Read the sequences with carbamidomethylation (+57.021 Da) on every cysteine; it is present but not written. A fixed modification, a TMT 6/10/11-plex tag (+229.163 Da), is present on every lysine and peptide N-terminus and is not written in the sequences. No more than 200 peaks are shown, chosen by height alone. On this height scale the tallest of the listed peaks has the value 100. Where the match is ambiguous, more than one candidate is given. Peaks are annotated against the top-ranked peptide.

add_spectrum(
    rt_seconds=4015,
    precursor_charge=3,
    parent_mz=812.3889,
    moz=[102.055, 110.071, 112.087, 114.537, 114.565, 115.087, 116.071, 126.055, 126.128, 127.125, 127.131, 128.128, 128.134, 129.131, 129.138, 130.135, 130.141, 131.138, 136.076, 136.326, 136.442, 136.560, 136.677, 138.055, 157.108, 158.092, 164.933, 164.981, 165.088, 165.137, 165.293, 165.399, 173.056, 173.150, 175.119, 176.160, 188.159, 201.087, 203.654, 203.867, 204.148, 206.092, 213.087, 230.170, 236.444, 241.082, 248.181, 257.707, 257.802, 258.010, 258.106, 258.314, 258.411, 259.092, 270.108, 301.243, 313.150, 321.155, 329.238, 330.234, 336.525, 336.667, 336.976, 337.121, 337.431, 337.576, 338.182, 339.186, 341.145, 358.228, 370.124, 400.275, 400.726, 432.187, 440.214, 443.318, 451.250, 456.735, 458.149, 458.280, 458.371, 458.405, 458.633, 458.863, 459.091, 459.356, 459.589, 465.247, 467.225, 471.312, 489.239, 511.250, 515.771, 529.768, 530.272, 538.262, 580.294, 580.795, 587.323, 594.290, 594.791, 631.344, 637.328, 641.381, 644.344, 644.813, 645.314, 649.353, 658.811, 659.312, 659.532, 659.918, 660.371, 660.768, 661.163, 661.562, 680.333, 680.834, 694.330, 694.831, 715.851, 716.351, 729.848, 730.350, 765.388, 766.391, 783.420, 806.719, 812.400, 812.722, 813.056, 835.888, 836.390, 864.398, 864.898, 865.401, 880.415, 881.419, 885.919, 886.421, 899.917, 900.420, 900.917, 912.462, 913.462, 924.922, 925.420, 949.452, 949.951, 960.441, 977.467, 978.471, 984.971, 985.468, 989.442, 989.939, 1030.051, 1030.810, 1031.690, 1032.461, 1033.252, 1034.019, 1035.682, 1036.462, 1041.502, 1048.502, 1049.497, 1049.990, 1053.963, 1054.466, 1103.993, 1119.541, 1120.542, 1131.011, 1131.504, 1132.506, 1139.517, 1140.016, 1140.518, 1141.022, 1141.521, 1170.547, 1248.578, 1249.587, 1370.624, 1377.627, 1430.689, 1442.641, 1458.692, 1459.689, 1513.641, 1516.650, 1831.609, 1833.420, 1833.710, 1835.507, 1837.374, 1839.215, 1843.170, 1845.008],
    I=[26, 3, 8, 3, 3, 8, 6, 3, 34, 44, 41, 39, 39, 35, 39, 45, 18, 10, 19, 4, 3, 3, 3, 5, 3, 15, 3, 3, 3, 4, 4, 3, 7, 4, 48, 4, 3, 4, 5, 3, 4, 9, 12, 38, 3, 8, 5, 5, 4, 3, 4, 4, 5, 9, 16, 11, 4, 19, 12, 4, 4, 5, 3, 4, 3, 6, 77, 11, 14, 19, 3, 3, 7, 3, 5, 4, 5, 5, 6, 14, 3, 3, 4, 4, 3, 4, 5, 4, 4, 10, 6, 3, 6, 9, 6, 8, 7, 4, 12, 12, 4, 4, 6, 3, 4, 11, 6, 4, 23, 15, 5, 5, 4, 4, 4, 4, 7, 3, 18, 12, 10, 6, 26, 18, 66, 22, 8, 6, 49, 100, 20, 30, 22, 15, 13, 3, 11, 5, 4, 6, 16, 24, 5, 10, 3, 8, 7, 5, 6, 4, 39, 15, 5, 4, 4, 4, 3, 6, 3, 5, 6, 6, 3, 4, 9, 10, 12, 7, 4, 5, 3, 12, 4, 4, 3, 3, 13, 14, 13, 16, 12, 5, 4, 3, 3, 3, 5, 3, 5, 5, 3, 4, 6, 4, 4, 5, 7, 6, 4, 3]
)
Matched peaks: {"175.12": "y1 +R", "338.18": "y2 +Y", "467.23": "y3 +E", "538.26": "y4 +A", "637.33": "y5 +V", "765.39": "y7 +GA", "880.42": "y8 +D", "977.47": "y9 +P", "489.24": "y9(2+)", "1048.50": "y10 +A", "1119.54": "y11 +A", "1248.58": "y12 +E", "1377.63": "y13 +E", "924.92": "y17(2+)", "989.44": "y18(2+) +E", "1053.96": "y19(2+) +E", "329.24": "b1 +V", "458.28": "b2 +E", "587.32": "b3 +E", "644.34": "b4 +G", "400.73": "b5(2+) +R", "465.25": "b6(2+) +E", "529.77": "b7(2+) +E", "594.29": "b8(2+) +E", "658.81": "b9(2+) +E", "694.33": "b10(2+) +A", "1458.69": "b11 +A", "729.85": "b11(2+)", "835.89": "b13(2+) +PD", "864.40": "b14(2+) +G", "899.92": "b15(2+) +A", "949.45": "b16(2+) +V", "984.97": "b17(2+) +A", "1049.50": "b18(2+) +E", "157.11": "y1-18", "158.09": "y1-17", "321.16": "y2-17", "960.44": "y9-17", "783.42": "b5-17", "912.46": "b6-17", "456.74": "b6-17(2+)", "1041.50": "b7-17", "1170.55": "b8-17", "1370.62": "b10-17", "301.24": "a1", "1430.69": "a11", "806.72": "p-17(3+)", "173.06": "internal DG", "201.09": "internal EA", "213.09": "internal PD", "241.08": "internal EE-18", "259.09": "internal EE", "270.11": "internal PDG", "341.15": "internal APDG", "440.21": "internal PDGAV", "511.25": "internal PDGAVA", "102.06": "E immonium", "112.09": "R-17 immonium", "136.08": "Y immonium", "230.17": "tag ion", "126.13": "reporter ion", "127.13": "reporter ion", "127.13": "reporter ion", "128.13": "reporter ion", "128.13": "reporter ion", "129.13": "reporter ion", "129.14": "reporter ion", "130.14": "reporter ion", "130.14": "reporter ion", "131.14": "reporter ion", "339.19": "y2+i", "530.27": "b7(2+)+i", "594.79": "b8(2+)+i", "659.31": "b9(2+)+i", "694.83": "b10(2+)+i", "730.35": "b11(2+)+i", "766.39": "y7+i", "836.39": "b13(2+)+i", "864.90": "b14(2+)+i", "865.40": "b14(2+)+2i", "881.42": "y8+i", "900.42": "b15(2+)+i", "900.92": "b15(2+)+2i", "913.46": "b6-17+i", "925.42": "y17(2+)+i", "949.95": "b16(2+)+i", "978.47": "y9+i", "985.47": "b17(2+)+i", "989.94": "y18(2+)+i", "1049.99": "b18(2+)+i", "1054.47": "y19(2+)+i", "1120.54": "y11+i", "1249.59": "y12+i", "1459.69": "b11+i"}
Match: VEEGREEEEAAPDGAVAEYR (very strong, 99%)
Mods: only the fixed ones; Molecular formula: C99[13C]4H160N27[15N]O40; Monoisotopic mass: 2434.1451 Da; Precursor error: -0.1 ppm; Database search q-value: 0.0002; Species: Mus musculus

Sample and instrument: Biological source: Mus musculus. Conditions of this sample: material: primary lung fibroblasts; tmt channels: control, hypoosmotic, hyperosmotic, low temperature, high temperature (duplicates) mixed in one run. The digesting enzyme was trypsin. Which instrument and fragmentation? Q Exactive and HCD.